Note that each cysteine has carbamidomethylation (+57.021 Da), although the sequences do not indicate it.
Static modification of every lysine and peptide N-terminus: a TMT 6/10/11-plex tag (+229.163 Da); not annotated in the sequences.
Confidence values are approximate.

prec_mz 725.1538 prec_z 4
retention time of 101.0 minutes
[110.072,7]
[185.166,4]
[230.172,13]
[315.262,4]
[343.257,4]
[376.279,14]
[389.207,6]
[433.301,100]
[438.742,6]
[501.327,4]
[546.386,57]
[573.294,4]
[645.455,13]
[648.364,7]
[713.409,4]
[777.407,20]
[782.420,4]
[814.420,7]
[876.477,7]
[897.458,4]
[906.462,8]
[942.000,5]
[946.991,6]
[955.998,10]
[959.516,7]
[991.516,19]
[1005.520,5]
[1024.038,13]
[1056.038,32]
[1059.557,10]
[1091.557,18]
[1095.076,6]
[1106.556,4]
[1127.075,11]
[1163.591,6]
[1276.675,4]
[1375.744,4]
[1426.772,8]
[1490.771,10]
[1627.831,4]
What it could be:
1. IGTM[Oxidation]EVESALVDHPSVAEAAVIGK - almost certain, 99%
Chemical formula: C121[13C]8H215N29[15N]2O41S
Theoretical neutral mass: 2896.5622 Da
Intensity explained: 86%
Protein match: Acetyl-coenzyme A synthetase (acsA, B8FTY5)
Protein positions: 525-548
Protein's organism: Desulfitobacterium hafniense
Fragment matches:
110.07 → Imm-H
230.17 → cleaved tag
315.26 → a1
343.26 → b1
376.28 → y1
433.30 → y2
501.33 → b3
546.39 → y3
645.46 → y4
648.36 → b4
713.41 → b5-CH4SO
777.41 → b5
814.42 → b13++
876.48 → b6
897.46 → b15-H2O++
906.46 → b15++
946.99 → b16-H2O++
956.00 → b16++
991.52 → b17++
1005.52 → b7
1056.04 → b18++
1091.56 → b19++
1127.08 → b20++
1163.59 → b9
1276.68 → b10
1375.74 → b11
1426.77 → b12-CH4SO
1490.77 → b12
1627.83 → b13

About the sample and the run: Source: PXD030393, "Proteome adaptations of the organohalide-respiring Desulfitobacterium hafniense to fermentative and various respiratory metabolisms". The origin of the sample is Desulfitobacterium hafniense DCB-2. Sample conditions: strain: DCB-2; material: cells; extract: OFF-Gel peptide fraction; fraction: 02. Enzymatic digestion was performed using trypsin. Acquisition: HCD on Orbitrap Fusion Lumos.